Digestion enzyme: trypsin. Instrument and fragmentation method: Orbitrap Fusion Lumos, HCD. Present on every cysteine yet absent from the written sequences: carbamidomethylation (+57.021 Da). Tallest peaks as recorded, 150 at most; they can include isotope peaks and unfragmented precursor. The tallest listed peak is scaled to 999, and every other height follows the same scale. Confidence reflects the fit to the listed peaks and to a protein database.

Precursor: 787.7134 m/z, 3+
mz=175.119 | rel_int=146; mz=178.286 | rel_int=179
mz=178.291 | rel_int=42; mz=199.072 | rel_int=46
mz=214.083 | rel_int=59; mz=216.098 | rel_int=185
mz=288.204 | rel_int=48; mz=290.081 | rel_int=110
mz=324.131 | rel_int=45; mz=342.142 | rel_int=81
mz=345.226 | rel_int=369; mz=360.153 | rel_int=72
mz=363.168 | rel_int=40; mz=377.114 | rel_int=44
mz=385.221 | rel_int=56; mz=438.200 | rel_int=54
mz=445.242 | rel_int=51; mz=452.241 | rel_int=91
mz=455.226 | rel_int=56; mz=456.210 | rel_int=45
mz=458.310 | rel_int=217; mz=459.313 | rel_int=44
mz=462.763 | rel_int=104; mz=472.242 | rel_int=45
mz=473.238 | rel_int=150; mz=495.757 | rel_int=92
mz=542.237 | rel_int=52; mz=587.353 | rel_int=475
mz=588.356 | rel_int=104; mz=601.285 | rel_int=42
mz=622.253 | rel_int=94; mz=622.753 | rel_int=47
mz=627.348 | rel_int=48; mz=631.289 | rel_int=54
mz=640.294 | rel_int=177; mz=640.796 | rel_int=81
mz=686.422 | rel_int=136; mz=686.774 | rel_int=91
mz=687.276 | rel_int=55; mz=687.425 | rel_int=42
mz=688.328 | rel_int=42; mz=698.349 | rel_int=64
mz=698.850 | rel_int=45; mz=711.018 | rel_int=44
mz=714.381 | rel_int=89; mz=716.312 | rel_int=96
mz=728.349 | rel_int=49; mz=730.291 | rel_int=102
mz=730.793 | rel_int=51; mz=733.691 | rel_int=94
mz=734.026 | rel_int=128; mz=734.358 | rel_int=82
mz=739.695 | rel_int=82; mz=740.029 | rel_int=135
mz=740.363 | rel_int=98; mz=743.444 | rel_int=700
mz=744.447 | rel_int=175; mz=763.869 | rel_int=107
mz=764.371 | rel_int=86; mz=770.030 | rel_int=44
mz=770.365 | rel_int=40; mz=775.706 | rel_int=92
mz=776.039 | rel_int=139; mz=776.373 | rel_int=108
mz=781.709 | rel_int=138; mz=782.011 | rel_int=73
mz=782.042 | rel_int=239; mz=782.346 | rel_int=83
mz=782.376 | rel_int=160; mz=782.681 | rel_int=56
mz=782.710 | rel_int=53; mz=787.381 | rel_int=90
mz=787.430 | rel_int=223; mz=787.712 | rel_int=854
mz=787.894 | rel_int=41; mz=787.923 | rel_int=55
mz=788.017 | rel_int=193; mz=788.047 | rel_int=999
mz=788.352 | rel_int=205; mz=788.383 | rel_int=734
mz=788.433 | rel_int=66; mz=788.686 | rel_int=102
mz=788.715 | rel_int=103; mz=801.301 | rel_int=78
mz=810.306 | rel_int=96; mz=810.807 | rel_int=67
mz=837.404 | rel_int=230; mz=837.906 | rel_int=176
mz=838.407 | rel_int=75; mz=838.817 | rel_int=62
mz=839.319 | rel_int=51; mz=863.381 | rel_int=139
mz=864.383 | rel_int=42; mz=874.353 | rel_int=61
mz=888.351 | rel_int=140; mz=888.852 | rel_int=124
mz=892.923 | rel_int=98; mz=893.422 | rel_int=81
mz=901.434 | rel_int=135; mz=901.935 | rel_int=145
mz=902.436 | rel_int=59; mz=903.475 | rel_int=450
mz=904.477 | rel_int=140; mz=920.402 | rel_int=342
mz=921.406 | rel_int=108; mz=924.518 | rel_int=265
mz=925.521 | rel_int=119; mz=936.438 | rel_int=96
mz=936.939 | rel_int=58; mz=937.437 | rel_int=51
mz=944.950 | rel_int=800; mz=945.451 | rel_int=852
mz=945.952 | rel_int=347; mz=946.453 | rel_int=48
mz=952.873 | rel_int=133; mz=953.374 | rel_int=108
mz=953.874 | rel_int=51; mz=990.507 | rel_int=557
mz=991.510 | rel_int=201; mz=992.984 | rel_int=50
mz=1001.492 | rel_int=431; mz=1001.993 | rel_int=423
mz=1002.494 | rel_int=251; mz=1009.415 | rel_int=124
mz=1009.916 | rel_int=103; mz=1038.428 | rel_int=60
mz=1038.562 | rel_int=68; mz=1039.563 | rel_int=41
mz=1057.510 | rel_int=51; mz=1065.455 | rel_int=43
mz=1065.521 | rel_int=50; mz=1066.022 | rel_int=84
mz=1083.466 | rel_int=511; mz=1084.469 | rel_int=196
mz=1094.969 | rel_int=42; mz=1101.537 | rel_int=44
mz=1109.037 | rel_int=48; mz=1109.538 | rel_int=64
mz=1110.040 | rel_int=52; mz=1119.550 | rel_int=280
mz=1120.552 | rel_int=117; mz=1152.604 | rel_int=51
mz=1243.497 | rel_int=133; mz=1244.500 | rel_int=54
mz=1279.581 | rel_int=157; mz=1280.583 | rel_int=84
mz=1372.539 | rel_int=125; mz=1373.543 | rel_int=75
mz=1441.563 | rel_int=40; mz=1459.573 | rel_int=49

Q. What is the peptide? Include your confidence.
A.
* GSSQLSQFMDQNNPLSEITHK, high, 99%

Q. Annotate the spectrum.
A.
787.712: p 3+
945.451: y16 2+ isotope
944.950: y16 2+
1001.492: y17 2+
1001.993: y17 2+ isotope
945.952: y16 2+ 2nd isotope
924.518: y8
1002.494: y17 2+ 2nd isotope
782.042: p-NH3 3+
837.404: y14 2+
837.906: y14 2+ isotope
782.376: p-NH3 3+ isotope
473.238: b5
901.935: y15 2+ isotope
781.709: p-H2O 3+
901.434: y15 2+
740.029: y19 3+ isotope
925.521: y8 isotope
763.869: y13 2+
462.763: y8 2+
740.363: y19 3+ 2nd isotope
892.923: y15-NH3 2+
936.438: y16-NH3 2+
714.381: y6
764.371: y13 2+ isotope
1066.022: y18 2+ isotope
739.695: y19 3+
893.422: y15-NH3 2+ isotope
342.142: b4-H2O
838.407: y14 2+ 2nd isotope
360.153: b4
1038.562: y9
698.349: y12 2+
1109.538: y19 2+ isotope
902.436: y15 2+ 2nd isotope
214.083: b3-H2O
936.939: y16-NH3 2+ isotope
455.226: b5-H2O
385.221: y3
782.710: p-NH3 3+ 2nd isotope
1110.040: y19 2+ 2nd isotope
1152.604: y10
445.242: a5
937.437: y16-NH3 2+ 2nd isotope
1065.521: y18 2+
992.984: y17-NH3 2+
627.348: y5
1109.037: y19 2+
946.453: y16 2+ 3rd isotope
456.210: b5-NH3
698.850: y12 2+ isotope
688.328: b7
1039.563: y9 isotope
363.168: internal SQF